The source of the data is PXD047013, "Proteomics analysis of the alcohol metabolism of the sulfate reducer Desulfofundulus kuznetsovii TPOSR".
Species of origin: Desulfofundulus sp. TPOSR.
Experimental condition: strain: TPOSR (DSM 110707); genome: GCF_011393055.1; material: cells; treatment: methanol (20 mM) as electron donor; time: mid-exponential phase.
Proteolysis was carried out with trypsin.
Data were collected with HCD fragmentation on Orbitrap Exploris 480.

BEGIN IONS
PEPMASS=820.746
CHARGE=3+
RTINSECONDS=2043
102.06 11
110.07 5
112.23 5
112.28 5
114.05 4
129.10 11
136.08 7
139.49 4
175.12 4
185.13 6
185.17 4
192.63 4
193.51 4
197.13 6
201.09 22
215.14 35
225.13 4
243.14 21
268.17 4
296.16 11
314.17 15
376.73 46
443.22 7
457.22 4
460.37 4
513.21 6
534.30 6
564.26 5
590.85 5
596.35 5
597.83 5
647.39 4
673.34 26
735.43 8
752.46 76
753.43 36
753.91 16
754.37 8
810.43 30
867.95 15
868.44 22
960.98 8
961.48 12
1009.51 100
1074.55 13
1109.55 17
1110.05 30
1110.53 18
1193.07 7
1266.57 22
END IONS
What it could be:
1. ELAEPWDNPGWQLGDPGAPVRR, probability 90%
Theoretical neutral mass: 2459.1982 Da; Share of listed intensity explained: 66%; Cleavages seen: 8 of 21; Source protein: GTP cyclohydrolase 1 type 2 homolog (SAMN02745219_03360, A0A1M6M826); Precursor neutral mass: 2459.216 Da; Peptide ends: one end was not made by the enzyme; Stretches of unproven order: E1-L2, N8-D15, P16-R21
Assigned peaks: [(175.12, "y1"), (752.46, "y7"), (376.73, "y7 2+"), (810.43, "y15 2+"), (867.95, "y16 2+"), (960.98, "y17 2+"), (1009.51, "y18 2+"), (1109.55, "y20 2+"), (243.14, "b2"), (314.17, "b3"), (443.22, "b4"), (735.43, "y7-NH3"), (225.13, "b2-H2O"), (296.16, "b3-H2O"), (102.06, "a1"), (215.14, "a2"), (185.13, "int LA"), (197.13, "int PV"), (201.09, "int AE"), (268.17, "int APV"), (513.21, "int PWDN"), (961.48, "y17 2+ M+1"), (1110.05, "y20 2+ M+1")]